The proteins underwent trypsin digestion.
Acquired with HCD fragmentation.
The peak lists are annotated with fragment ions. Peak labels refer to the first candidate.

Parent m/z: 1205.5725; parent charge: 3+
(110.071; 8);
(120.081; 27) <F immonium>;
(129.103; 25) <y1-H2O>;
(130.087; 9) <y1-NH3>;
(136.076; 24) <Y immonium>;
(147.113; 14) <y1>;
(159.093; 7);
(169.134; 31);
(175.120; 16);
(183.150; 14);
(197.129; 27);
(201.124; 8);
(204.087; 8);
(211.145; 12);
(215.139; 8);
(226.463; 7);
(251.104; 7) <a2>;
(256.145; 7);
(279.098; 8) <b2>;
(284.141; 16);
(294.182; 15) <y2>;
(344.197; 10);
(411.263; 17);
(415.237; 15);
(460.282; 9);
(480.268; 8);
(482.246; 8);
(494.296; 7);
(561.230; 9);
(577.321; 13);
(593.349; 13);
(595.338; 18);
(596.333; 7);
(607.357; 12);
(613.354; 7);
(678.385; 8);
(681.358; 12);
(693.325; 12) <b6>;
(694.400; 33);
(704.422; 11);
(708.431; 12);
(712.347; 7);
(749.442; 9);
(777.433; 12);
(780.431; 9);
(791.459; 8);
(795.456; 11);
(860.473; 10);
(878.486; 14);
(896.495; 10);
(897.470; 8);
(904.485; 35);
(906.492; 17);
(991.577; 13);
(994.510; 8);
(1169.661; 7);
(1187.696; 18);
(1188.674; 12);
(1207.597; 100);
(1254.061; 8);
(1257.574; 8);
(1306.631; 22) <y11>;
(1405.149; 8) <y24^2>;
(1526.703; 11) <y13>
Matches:
1) YDPVFALGFVTVYDQLMEGYPSEEDRDAIFK (confidence 0.90)
Modifications: none
Monoisotopic mass: 3613.6963 Da
Precursor error: -0.2 ppm
Matched intensity: 20%
Backbone bonds with an ion: 7 of 30
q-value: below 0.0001
Order taken from the database: Y1-D2, P3-A6, G8-E18, G19-Y20, P21-I29